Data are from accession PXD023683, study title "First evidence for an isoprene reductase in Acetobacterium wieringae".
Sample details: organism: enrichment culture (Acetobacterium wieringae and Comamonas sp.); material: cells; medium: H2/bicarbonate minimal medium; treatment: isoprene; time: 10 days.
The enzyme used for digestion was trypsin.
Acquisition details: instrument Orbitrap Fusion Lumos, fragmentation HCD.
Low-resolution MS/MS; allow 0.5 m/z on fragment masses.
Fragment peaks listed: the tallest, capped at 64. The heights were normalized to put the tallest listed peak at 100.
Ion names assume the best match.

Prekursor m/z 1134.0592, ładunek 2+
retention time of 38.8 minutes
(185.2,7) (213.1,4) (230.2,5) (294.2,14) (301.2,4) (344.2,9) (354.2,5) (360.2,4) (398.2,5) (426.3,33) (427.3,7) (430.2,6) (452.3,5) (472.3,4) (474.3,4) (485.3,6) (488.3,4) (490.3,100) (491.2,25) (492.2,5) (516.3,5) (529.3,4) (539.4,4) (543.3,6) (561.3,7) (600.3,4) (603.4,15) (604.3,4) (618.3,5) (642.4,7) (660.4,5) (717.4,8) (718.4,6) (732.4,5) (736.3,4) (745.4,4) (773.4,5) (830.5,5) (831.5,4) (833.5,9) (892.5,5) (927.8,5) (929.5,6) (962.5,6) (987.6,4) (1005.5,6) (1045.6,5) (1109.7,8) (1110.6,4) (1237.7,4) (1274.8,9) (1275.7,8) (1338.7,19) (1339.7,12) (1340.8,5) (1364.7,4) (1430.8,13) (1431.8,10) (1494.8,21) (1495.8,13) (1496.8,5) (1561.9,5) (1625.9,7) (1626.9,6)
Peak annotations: y2 294.2, y4 490.3, y5 603.4, y6 732.4, y7 833.5, y8 962.5, y9 1109.7, y10 1237.7, y11 1338.7, y13 1494.8, y14 1625.9, b2 213.1, b7 642.4, b8 773.4, b9 830.5, b10 929.5, y4-H2O 472.3, a2 185.2, a8 745.4, y4 M+1 491.2, y5 M+1 604.3, y9 M+1 1110.6, y11 M+1 1339.7, y13 M+1 1495.8, y14 M+1 1626.9
Sequence: VISGGPMMGVTQFETEIPVM(ox)K
Estimated probability: 99%
Runners-up: -
Modified residues: oxidation on M20
Molecular formula: C99H163N23O31S3
Precursor mass error: -0.4 ppm
Matched intensity: 56%
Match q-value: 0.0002
Neutral mass: 2266.104 Da
Order taken from the database: V1-I2, S3-M7, P18-V19, M20-K21